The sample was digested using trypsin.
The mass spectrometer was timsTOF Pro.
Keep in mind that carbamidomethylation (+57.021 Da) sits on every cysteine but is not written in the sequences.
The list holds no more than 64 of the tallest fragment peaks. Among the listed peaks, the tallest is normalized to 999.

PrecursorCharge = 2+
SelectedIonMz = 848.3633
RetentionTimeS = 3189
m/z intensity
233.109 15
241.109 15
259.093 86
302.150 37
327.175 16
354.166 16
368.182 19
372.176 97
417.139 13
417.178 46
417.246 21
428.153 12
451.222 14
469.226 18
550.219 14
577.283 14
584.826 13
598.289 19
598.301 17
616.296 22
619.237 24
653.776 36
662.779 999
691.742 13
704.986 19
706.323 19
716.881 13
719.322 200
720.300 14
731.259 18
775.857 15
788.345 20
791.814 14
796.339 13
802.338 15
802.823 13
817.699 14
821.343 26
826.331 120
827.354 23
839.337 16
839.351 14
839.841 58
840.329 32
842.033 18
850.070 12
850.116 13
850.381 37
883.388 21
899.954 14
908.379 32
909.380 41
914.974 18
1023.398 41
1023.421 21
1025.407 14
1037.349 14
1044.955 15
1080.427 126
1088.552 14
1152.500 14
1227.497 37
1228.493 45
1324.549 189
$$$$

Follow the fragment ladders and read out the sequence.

Precursor m/z 848.3633, charge 2+, neutral mass 1694.712 Da.

Reading from the C-terminal end, the y series starts at water plus a proton (19.018):
y? 417.246: +398.228 = an unresolved gap
y? 577.283: +160.037 = C(+57.02)
y? 706.323: +129.040 = E
y? 821.343: +115.020 = D
y? 908.379: +87.036 = S
y? 1023.398: +115.019 = D
y? 1080.427: +57.029 = G
y? 1227.497: +147.070 = F
y? 1324.549: +97.052 = P
The whole peptide (MH+) lies 371.17 above the last y ion, matching an unresolved gap

b series, N-terminal end first, starting from the mass of a proton (1.007):
b2 259.093: +258.086 = a gap consistent with E + E
b3 372.176: +113.083 = L/I
b4 469.226: +97.050 = P
b5 616.296: +147.070 = F
b7 788.345: +172.049 = possibly D + G (order not shown)

That gives (258.086 Da)LPFGDSDEC(398.228 Da); these steps do not settle the rest. Any L could be I.

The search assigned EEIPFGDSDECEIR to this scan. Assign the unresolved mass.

EE weighs 258.085, for the gap of 258.086.
EIR weighs 398.228, for the gap of 398.228.
Total: 1694.709 Da calculated, 1694.712 Da from the precursor.

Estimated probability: 0.99
Explained peaks: [(259.093, "b2"), (302.150, "internal-PFG"), (354.166, "b3-H2O"), (372.176, "b3"), (417.178, "internal-PFGD"), (417.246, "y3"), (451.222, "b4-H2O"), (469.226, "b4"), (577.283, "y4"), (598.289, "b5-H2O"), (616.296, "b5"), (619.237, "internal-PFGDSD"), (653.776, "y11-H2O++"), (662.779, "y11++"), (706.323, "y5"), (719.322, "y12++"), (788.345, "b7"), (821.343, "y6"), (839.351, "prec-H2O++"), (839.841, "prec-NH3++"), (908.379, "y7"), (1023.398, "y8"), (1080.427, "y9"), (1227.497, "y10"), (1228.493, "y10 isotope"), (1324.549, "y11")]